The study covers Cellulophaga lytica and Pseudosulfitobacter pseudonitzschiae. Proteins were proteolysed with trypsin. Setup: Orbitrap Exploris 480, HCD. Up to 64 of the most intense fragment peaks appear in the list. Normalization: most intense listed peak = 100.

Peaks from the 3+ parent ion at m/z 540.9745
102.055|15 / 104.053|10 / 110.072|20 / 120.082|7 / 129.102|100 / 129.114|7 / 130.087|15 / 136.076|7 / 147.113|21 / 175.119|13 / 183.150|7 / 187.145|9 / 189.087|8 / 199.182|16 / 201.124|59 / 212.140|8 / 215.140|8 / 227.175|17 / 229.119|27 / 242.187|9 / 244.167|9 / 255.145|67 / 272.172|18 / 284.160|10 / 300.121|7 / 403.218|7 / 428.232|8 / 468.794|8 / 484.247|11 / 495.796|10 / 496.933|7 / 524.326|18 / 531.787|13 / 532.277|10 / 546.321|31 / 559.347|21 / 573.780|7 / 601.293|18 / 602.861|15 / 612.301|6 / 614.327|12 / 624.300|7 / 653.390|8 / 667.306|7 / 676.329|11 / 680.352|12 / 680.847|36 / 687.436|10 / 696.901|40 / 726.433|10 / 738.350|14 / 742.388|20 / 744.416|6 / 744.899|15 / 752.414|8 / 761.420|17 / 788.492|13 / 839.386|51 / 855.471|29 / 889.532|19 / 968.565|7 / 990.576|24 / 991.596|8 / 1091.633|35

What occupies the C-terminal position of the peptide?
Lysine [K].

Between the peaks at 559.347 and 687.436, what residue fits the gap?
A residue mass of 128.095, that of lysine (K), matches the observed gap of 128.089.

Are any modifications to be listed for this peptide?
Negative.

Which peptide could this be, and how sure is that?
VESTITTTTKPTTIK
Confidence: 99%

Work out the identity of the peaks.
* 147.11 = y1
* 559.35 = y5
* 687.44 = y6
* 788.49 = y7
* 889.53 = y8
* 990.58 = y9
* 495.80 = y9++
* 1091.63 = y10
* 546.32 = y10++
* 602.86 = y11++
* 653.39 = y12++
* 696.90 = y13++
* 761.42 = y14++
* 229.12 = b2
* 531.79 = b10++
* 129.10 = y1-H2O
* 130.09 = y1-NH3
* 242.19 = y2-H2O
* 752.41 = y14-H2O++
* 201.12 = a2
* 403.22 = internal STIT
* 102.06 = immonium E

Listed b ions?
b2 and b10.

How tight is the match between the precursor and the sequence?
Since the calculated m/z is 540.9733, the error works out to +2.2 ppm.

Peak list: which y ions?
y1, y5, y6, y7, y8, y9, y10, y11, y12, y13 and y14.

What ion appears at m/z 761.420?
The signal at m/z 761.420 is annotated y14++: the last 14 residues (ESTITTTTKPTTIK), charge 2+.